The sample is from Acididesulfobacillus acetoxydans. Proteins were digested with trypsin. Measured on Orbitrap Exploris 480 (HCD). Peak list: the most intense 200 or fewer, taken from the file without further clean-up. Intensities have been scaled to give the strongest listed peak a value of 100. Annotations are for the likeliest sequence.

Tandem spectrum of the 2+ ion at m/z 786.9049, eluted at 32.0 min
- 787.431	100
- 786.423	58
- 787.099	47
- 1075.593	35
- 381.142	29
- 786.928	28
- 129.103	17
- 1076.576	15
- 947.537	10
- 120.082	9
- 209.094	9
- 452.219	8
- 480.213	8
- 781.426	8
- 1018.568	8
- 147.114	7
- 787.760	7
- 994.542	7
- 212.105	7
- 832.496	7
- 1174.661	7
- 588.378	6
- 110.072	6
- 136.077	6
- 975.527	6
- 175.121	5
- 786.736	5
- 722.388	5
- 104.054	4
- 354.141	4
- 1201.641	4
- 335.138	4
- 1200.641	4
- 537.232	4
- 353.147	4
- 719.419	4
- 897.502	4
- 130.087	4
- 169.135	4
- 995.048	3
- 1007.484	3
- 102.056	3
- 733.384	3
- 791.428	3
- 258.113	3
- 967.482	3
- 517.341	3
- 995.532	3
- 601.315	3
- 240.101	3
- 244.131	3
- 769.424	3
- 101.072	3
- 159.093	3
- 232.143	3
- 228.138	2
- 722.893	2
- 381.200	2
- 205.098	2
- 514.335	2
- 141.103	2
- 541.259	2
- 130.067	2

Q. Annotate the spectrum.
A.
147.114,y1 +K
517.341,y5
588.378,y6 +A
719.419,y7 +M
947.537,y9 +DL
1018.568,y10 +A
1075.593,y11 +G
1174.661,y12 +V
722.388,y15^2 +PGD
129.103,y1-18
130.087,y1-17
209.094,b2-18
381.142,b4-18
480.213,b5-18
537.232,b6-18
102.056,a1
228.138,int VGA
104.054,Imm-M
722.893,y15^2 13C

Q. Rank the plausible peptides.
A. EPGDVGADLMAGSLIK (near certain, 99%)